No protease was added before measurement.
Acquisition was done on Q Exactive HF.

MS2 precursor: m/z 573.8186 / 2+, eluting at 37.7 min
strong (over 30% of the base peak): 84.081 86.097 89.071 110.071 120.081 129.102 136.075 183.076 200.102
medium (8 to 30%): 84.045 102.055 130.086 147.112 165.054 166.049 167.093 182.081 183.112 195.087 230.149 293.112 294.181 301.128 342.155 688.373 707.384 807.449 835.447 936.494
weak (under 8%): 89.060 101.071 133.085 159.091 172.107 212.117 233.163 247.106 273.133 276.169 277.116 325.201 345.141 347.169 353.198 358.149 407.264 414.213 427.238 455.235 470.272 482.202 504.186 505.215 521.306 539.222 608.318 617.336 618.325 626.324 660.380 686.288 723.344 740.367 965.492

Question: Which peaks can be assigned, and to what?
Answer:
F immonium	120.081
y1-H2O	129.102
L/I immonium	86.097
K-NH3 immonium	84.081
y1	147.112
y1-NH3	130.086
y2	294.181
y5	707.384
a2	183.112
a1	84.045
b7-H2O	835.447
b6	740.367
y4	521.306
int. WNL	414.213
b4-NH3++	212.117
b5	626.324
b5-H2O	608.318
Q immonium	101.071
y2-H2O	276.169
W immonium	159.091
b6-NH3	723.344
y3	407.264

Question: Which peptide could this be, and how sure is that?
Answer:
1) (-17.03)-QVTKWNLFK | 0.99

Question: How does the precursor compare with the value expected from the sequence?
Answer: The theoretical m/z is 573.8189, which gives an error of -0.6 ppm.

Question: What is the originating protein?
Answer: Low-density lipoprotein receptor-related protein 2 (LRP2, P98164), residues 4576 to 4584.